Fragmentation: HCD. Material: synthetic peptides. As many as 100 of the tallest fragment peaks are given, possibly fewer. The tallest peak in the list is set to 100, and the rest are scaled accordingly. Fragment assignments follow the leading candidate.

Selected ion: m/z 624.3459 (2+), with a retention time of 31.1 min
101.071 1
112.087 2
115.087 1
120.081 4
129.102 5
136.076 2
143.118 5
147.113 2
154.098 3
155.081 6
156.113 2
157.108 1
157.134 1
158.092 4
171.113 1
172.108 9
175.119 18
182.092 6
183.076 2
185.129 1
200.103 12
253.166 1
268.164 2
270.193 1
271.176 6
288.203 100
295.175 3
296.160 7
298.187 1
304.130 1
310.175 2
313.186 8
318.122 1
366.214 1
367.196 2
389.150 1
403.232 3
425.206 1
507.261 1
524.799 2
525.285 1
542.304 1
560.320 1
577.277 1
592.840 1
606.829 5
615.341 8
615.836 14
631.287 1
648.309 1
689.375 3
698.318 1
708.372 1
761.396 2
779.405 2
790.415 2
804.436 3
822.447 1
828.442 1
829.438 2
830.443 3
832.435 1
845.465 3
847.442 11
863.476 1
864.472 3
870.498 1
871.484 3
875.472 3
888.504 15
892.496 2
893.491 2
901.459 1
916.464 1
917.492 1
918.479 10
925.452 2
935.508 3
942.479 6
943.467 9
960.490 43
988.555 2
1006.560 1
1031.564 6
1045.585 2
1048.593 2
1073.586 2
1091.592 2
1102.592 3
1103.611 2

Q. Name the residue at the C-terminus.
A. The residue is arginine (R).

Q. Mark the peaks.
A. 101.071 a1 | 112.087 imm. R-NH3 | 120.081 imm. F | 157.108 y1-H2O | 157.134 int(AL-CO) | 158.092 y1-NH3 | 172.108 a2 | 175.119 y1 | 182.092 b2-H2O | 183.076 b2-NH3 | 185.129 int(AL) | 200.103 b2 | 270.193 y2-H2O | 271.176 y2-NH3 | 288.203 y2 | 295.175 b3-H2O | 296.160 b3-NH3 | 313.186 b3 | 366.214 b4-H2O | 367.196 b4-NH3 | 403.232 y3 | 524.799 y9^2 | 542.304 b6 | 560.320 y10^2 | 615.341 p-H2O^2 | 615.836 p-NH3^2 | 689.375 b7 | 790.415 y6-NH3 | 828.442 b8-NH3 | 845.465 b8 | 847.442 y7-NH3 | 864.472 y7 | 917.492 y8-H2O | 918.479 y8-NH3 | 935.508 y8 | 942.479 b9-H2O | 943.467 b9-NH3 | 960.490 b9 | 1031.564 y9-NH3 | 1045.585 a10 | 1048.593 y9 | 1073.586 b10 | 1102.592 y10-NH3

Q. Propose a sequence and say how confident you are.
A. QALAGTFRDLR, 0.99